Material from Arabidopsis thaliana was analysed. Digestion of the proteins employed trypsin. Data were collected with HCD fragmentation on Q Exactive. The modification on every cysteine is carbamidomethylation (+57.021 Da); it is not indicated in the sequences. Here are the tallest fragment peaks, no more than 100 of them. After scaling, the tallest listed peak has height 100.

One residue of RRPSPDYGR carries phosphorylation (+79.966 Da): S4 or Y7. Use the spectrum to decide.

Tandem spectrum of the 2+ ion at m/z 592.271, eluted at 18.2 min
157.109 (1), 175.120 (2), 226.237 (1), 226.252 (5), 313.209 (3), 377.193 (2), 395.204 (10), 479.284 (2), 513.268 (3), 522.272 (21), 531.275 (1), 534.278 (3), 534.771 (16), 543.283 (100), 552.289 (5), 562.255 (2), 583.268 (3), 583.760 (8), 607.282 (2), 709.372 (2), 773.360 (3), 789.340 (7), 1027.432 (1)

Fits S4, not Y7: y3 at 395.204, y5 at 607.282 and b6 at 789.340. site: S4 | peptide: RRPS(ph)PDYGR.

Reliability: 0.99
Peak identities: 157.11 (y1-H2O), 175.12 (y1), 313.21 (b2), 377.19 (y3-H2O), 395.20 (y3), 479.28 (b4-H3PO4), 543.28 (precursor-H3PO4^2+), 583.27 (precursor-H2O^2+), 583.76 (precursor-NH3^2+), 607.28 (y5), 773.36 (y7-H3PO4), 789.34 (b6), 1027.43 (y8)